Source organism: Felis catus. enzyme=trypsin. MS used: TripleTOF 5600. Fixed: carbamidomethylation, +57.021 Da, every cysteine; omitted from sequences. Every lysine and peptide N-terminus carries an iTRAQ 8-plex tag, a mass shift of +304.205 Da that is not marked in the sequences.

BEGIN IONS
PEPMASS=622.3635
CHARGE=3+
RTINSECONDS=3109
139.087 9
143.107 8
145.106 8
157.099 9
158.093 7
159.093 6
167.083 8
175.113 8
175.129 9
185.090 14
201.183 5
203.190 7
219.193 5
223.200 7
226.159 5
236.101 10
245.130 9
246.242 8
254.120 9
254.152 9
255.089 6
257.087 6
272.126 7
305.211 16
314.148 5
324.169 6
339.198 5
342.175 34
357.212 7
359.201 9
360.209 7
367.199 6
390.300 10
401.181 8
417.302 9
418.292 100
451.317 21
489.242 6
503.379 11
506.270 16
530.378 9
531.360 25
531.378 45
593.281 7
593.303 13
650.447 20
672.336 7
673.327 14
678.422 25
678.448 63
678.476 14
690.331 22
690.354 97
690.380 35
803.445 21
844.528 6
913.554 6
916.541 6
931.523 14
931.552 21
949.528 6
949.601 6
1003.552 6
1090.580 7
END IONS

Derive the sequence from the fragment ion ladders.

A neutral mass of 1864.069 Da follows from the precursor at m/z 622.3635 with charge 3+.

y ladder (C-terminus first), start = water + proton (19.018):
y 359.201: +340.183 = a gap, left open
y 506.270: +147.069 = F
y 593.303: +87.033 = S
y 690.354: +97.051 = P
y 803.445: +113.091 = L/I
y 1003.552: +200.107 = a gap (could be L/I + S, or T + V, in either order)
y 1090.580: +87.028 = S
Beyond the last y ion, up to the whole peptide (MH+): 774.50 = a gap, left open

Start at 1.007 (a proton) and follow the b series from the N-terminus:
b1 418.292: +417.285 = L/I with the terminal +304.21
b2 531.378: +113.086 = L/I
b3 678.448: +147.070 = F

From b 678.448, y 1090.580 and the neutral mass: 97.06 = P

So far the sequence reads LLFPS[200.107]LPSF[340.183], with masses in place of the unread parts. Mass does not tell L from I, so L stands for either.

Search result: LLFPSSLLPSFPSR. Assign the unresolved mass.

- SL: calculated 200.116, observed 200.107
- PSR: calculated 340.186, observed 340.183
The whole peptide comes to 1864.077 Da, against 1864.069 measured.

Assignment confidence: 0.99
Peak identities: y1-NH3 = 158.093, int. PS = 185.090, y4-NH3++ = 245.130, intact tag = 305.211, y3-NH3 = 342.175, y3 = 359.201, a1 = 390.300, b1 = 418.292, y4-NH3 = 489.242, a2 = 503.379, y4 = 506.270, b2 = 531.378, y5 = 593.303, a3 = 650.447, y6-H2O = 672.336, y6-NH3 = 673.327, b3 = 678.448, y6 = 690.354, y7 = 803.445, b5-H2O = 844.528, b6-H2O = 931.552, y9 = 1003.552, y10 = 1090.580